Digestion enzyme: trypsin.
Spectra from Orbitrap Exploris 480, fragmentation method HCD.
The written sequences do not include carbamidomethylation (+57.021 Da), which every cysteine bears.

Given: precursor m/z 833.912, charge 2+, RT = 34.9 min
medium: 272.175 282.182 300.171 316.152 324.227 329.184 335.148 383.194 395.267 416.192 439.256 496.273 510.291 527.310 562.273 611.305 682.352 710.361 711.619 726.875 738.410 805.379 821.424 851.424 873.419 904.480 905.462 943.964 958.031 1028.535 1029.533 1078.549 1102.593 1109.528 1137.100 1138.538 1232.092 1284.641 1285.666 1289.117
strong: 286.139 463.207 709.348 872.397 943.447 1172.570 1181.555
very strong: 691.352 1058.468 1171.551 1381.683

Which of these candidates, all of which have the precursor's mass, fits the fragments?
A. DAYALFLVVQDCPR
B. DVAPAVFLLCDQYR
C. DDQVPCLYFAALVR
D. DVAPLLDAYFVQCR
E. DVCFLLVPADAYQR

Select D (DVAPLLDAYFVQCR).

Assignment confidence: 90%
What each peak is: 282.182 int(APL) | 286.139 b3 | 324.227 int(PLL) | 335.148 y2 | 383.194 b4 | 395.267 int(APLL) | 439.256 int(PLLD) | 463.207 y3 | 496.273 b5 | 510.291 int(PLLDA) | 562.273 y4 | 682.352 y11-H2O++ | 691.352 y11++ | 709.348 y5 | 726.875 y12++ | 872.397 y6 | 943.447 y7 | 1058.468 y8 | 1171.551 y9 | 1284.641 y10 | 1381.683 y11